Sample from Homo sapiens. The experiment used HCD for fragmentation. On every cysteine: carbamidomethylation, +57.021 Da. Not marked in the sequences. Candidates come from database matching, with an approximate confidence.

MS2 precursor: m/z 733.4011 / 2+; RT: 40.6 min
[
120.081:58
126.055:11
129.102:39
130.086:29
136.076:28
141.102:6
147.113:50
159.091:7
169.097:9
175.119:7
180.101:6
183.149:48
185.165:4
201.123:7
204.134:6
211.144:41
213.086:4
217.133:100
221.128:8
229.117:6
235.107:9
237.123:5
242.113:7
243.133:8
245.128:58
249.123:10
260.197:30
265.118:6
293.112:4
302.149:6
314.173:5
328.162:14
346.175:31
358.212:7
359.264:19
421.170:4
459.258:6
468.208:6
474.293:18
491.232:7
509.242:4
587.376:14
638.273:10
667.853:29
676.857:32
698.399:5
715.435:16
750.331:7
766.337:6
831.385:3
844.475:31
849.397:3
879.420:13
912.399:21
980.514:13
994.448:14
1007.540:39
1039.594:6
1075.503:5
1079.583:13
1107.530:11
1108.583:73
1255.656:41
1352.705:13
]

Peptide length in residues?
It has 12 residues.

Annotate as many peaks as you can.
147.113 (y1), 260.197 (y2), 359.264 (y3), 474.293 (y4), 587.376 (y5), 715.435 (y6), 844.475 (y7), 1007.540 (y8), 1108.583 (y9), 1255.656 (y10), 1352.705 (y11), 676.857 (y11²⁺), 211.144 (b2), 358.212 (b3), 459.258 (b4), 879.420 (b7), 1107.530 (b9), 129.102 (y1-H2O), 130.086 (y1-NH3), 698.399 (y6-NH3), 667.853 (y11-H2O²⁺), 183.149 (a2), 201.123 (internal LD-CO), 217.133 (internal PF-CO), 221.128 (internal FT-CO), 229.117 (internal LD), 237.123 (internal TY-CO), 245.128 (internal PF), 249.123 (internal FT), 265.118 (internal TY), 293.112 (internal YE), 328.162 (internal PFT-H2O), 346.175 (internal PFT), 421.170 (internal YEQ), 766.337 (internal PFTYEQ), 120.081 (Imm-F), 136.076 (Imm-Y)

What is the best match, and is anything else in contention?
IPFTYEQLDVLK
Match probability: 0.99

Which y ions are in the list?
y1, y2, y3, y4, y5, y6, y7, y8, y9, y10 and y11.

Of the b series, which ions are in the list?
b2, b3, b4, b7 and b9.

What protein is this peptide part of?
Mesothelin (MSLN, Q13421), residues 342 to 353.

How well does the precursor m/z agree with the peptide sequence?
Theoretical m/z 733.4005; mass error +0.8 ppm.